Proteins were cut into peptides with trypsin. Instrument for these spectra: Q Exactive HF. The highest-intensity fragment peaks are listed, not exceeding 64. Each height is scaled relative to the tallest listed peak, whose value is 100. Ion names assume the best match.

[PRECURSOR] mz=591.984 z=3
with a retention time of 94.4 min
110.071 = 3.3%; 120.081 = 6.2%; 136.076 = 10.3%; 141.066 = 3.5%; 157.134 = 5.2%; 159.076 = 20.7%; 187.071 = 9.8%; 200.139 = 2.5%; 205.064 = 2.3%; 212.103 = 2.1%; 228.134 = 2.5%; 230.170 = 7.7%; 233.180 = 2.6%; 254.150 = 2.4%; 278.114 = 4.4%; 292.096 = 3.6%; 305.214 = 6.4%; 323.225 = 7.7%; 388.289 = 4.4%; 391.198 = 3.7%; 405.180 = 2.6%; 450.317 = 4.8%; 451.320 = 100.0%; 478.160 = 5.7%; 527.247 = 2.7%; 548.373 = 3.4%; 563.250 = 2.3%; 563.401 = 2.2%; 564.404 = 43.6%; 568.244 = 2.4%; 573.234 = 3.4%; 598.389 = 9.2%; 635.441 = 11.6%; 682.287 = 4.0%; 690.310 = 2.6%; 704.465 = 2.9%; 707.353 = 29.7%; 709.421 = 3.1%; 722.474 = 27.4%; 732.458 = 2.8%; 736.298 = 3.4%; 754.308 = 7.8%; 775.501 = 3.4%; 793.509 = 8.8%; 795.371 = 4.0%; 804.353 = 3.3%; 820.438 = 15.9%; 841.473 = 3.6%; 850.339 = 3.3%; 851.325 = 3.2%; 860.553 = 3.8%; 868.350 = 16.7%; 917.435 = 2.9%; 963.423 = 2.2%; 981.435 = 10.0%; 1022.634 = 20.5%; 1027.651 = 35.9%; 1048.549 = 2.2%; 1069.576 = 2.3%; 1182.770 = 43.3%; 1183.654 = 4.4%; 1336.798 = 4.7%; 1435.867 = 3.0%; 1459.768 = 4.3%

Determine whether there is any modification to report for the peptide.
Yes, it bears oxidation on M5 and a TMTpro tag on K14.

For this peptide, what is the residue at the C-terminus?
Lysine (K)

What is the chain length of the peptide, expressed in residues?
It has 14 residues.

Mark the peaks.
451.320 → y1 +K[TMTpro]
564.404 → y2 +I
635.441 → y3 +A
722.474 → y4 +S
793.509 → y5 +A
187.071 → b2 +DA
478.160 → b5 +SGM[Oxidation]
754.308 → b7 +LY
868.350 → b8 +N
981.435 → b9 +L
704.465 → y4-H2O
775.501 → y5-H2O
527.247 → b6-CH4SO
573.234 → b6-H2O
690.310 → b7-CH4SO
736.298 → b7-H2O
804.353 → b8-CH4SO
850.339 → b8-H2O
851.325 → b8-NH3
917.435 → b9-CH4SO
963.423 → b9-H2O
159.076 → a2
200.139 → int. NL-CO
205.064 → int. GM[Oxidation]
228.134 → int. NL
278.114 → int. YN
292.096 → int. SGM[Oxidation]
391.198 → int. LYN
405.180 → int. SGM[Oxidation]L
136.076 → immonium Y
305.214 → cleaved tag

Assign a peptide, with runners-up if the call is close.
DASGM[Oxidation]LYNLASAIK[TMTpro] 99%